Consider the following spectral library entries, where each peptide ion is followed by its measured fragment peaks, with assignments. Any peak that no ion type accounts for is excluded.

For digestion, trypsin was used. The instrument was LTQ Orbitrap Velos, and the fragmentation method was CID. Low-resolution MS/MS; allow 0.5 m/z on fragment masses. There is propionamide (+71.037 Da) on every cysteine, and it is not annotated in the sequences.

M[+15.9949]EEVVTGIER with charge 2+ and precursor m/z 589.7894
249.1 ... 29 "a2+"
259.0 ... 97 "b2-H2O+"
277.0 ... 165 "b2+"
304.1 ... 114 "y2+"
406.1 ... 346 "b3+"
407.2 ... 49 "b3+ 13C"
417.3 ... 40 "y3+"
474.3 ... 335 "y4+"
475.3 ... 57 "y4+ 13C"
477.2 ... 111 "a4+"
505.2 ... 480 "b4+"
506.3 ... 100 "b4+ 13C"
575.3 ... 766 "y5+"
576.4 ... 165 "y5+ 13C"
581.0 ... 479 "precursor-H2O++"
604.2 ... 164 "b5+"
605.3 ... 34 "b5+ 13C"
674.5 ... 999 "y6+"
675.4 ... 165 "y6+ 13C"
705.3 ... 136 "b6+"
762.5 ... 31 "b7+"
773.5 ... 615 "y7+"
774.5 ... 135 "y7+ 13C"
875.5 ... 102 "b8+"
876.5 ... 35 "b8+ 13C"
902.5 ... 495 "y8+"
903.6 ... 96 "y8+ 13C"
1004.6 ... 44 "b9+"
1031.5 ... 39 "y9+"
ID confidence: very high

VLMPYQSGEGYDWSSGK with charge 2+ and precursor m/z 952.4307
564.3 ... 29 "y5+"
679.4 ... 30 "y6+"
732.4 ... 34 "b6+"
733.4 ... 12 "b6+ 13C"
772.1 ... 59 "y14-H2O++"
781.1 ... 999 "y14++"
846.6 ... 470 "y15++"
899.4 ... 51 "y8+"
900.4 ... 24 "y8+ 13C"
1005.5 ... 15 "b9+"
1085.5 ... 46 "y10+"
1086.5 ... 25 "y10+ 13C"
1172.6 ... 98 "y11+"
1173.5 ... 60 "y11+ 13C"
1225.6 ... 16 "b11+"
1300.6 ... 23 "y12+"
1301.6 ... 18 "y12+ 13C"
1340.6 ... 15 "b12+"
1341.6 ... 16 "b12+ 13C"
1526.7 ... 15 "b13+"
1527.7 ... 13 "b13+ 13C"
1560.7 ... 131 "y14+"
1561.6 ... 114 "y14+ 13C"
ID confidence: very high

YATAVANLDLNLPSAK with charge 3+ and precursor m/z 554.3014
235.1 ... 54 "b2+"
402.3 ... 834 "y4+"
403.2 ... 168 "y4+ 13C"
451.4 ... 135 "b9-H2O++"
460.4 ... 79 "b9++"
485.9 ... 176 "y9++"
488.3 ... 95 "b5-H2O+"
506.3 ... 311 "b5+"
515.4 ... 304 "y5+"
542.7 ... 999 "y10++"
577.3 ... 122 "b6+"
578.5 ... 191 "y11++"
621.6 ... 320 "b12-H2O++"
628.1 ... 81 "y12++"
629.4 ... 783 "y6+"
630.5 ... 937 "b12++"
663.6 ... 58 "y13++"
673.4 ... 82 "b7-H2O+"
674.4 ... 108 "b7-NH3+"
691.4 ... 267 "b7+"
692.4 ... 104 "b7+ 13C"
714.2 ... 269 "y14++"
725.5 ... 76 "y7-NH3+"
742.5 ... 272 "y7+"
743.5 ... 98 "y7+ 13C"
749.2 ... 126 "b15-H2O++ or y15++"
840.5 ... 86 "y8-NH3+"
857.5 ... 385 "y8+"
858.5 ... 124 "y8+ 13C"
919.5 ... 265 "b9+"
920.5 ... 116 "b9+ 13C"
1146.6 ... 139 "b11+"
1147.6 ... 82 "b11+ 13C"
ID confidence: very high

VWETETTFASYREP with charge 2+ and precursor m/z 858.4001
286.2 ... 57 "b2+"
401.3 ... 128 "y3+"
516.3 ... 36 "b4+"
536.4 ... 32 "y9++"
564.3 ... 342 "y4+"
565.3 ... 36 "y4+ 13C"
627.4 ... 60 "b5-H2O+"
645.2 ... 92 "b5+"
651.3 ... 490 "y5+"
652.2 ... 39 "y5+ 13C"
722.4 ... 368 "y6+"
723.5 ... 40 "y6+ 13C"
728.4 ... 97 "b6-H2O+"
736.4 ... 234 "b12++"
746.5 ... 43 "b6+"
792.1 ... 317 "b13-H2O++"
801.0 ... 999 "b13++"
808.8 ... 87 "y13++"
849.5 ... 90 "precursor-H2O++"
869.5 ... 224 "y7+"
870.4 ... 66 "y7+ 13C"
970.4 ... 170 "y8+"
976.4 ... 124 "b8-H2O+"
977.4 ... 39 "b8-H2O+ 13C"
994.6 ... 116 "b8+"
1037.5 ... 145 "a9+"
1047.5 ... 149 "b9-H2O+"
1048.5 ... 39 "b9-H2O+ 13C"
1065.5 ... 188 "b9+"
1071.5 ... 253 "y9+"
1072.5 ... 56 "y9+ 13C"
1134.5 ... 138 "b10-H2O+"
1152.5 ... 127 "b10+"
1153.5 ... 49 "b10+ 13C"
1200.7 ... 123 "y10+"
1201.6 ... 45 "y10+ 13C"
1283.6 ... 31 "y11-H2O+"
1297.6 ... 152 "b11-H2O+"
1301.6 ... 193 "y11+"
1315.6 ... 132 "b11+"
1316.6 ... 43 "b11+ 13C"
1430.7 ... 132 "y12+"
1431.8 ... 42 "y12+ 13C"
1471.8 ... 304 "b12+"
1472.7 ... 118 "b12+ 13C"
1600.8 ... 169 "b13+"
1601.8 ... 101 "b13+ 13C"
ID confidence: very high

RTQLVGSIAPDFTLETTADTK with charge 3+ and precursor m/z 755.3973
434.3 ... 113 "y4+"
535.3 ... 101 "y5+"
636.3 ... 162 "y6+"
643.6 ... 113 "b12++"
669.9 ... 999 "y12++"
694.0 ... 260 "b13++"
724.5 ... 173 "b7-H2O+"
725.5 ... 86 "b7-H2O+ 13C"
741.6 ... 476 "b14-H2O++"
765.5 ... 191 "y7+"
815.0 ... 178 "b15++"
834.1 ... 182 "y16++"
837.5 ... 135 "b8-H2O+"
855.5 ... 279 "b8+"
856.6 ... 89 "b8+ 13C"
865.6 ... 290 "b16++"
878.5 ... 167 "y8+"
916.2 ... 384 "b17++"
926.6 ... 888 "b9+"
927.6 ... 158 "b9+ 13C"
951.7 ... 411 "b18++"
979.6 ... 111 "y9+"
1059.5 ... 112 "b20++"
1338.6 ... 429 "y12+"
1339.7 ... 127 "y12+ 13C"
ID confidence: very high

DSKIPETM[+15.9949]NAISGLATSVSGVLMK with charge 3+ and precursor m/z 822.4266
391.2 ... 187 "y3+"
444.3 ... 117 "b4+"
490.5 ... 75 "y4+"
547.3 ... 244 "y5+"
608.8 ... 149 "b11++"
634.4 ... 513 "y6+"
635.4 ... 91 "y6+ 13C"
652.5 ... 97 "b12++"
673.1 ... 70 "y14-H2O++"
681.0 ... 160 "b13++"
728.5 ... 143 "b14-H2O++"
733.4 ... 448 "y7+"
734.5 ... 89 "y7+ 13C"
737.5 ... 470 "b14++"
772.9 ... 421 "b15++"
802.5 ... 73 "y8-H2O+"
858.1 ... 354 "b17-H2O++"
867.1 ... 274 "b17++"
898.4 ... 83 "y18++"
907.7 ... 560 "b18-H2O++"
916.7 ... 604 "b18++"
921.5 ... 588 "y9+"
922.6 ... 208 "y9+ 13C"
960.2 ... 999 "b19++"
974.6 ... 246 "y10-H2O+"
988.7 ... 167 "b20++"
992.6 ... 398 "y10+"
993.7 ... 204 "y10+ 13C"
1038.3 ... 979 "b21++"
1094.8 ... 500 "b22++"
1103.5 ... 91 "b10+"
1160.3 ... 603 "b23++"
1216.6 ... 100 "b11+"
1249.7 ... 144 "y13+"
ID confidence: very high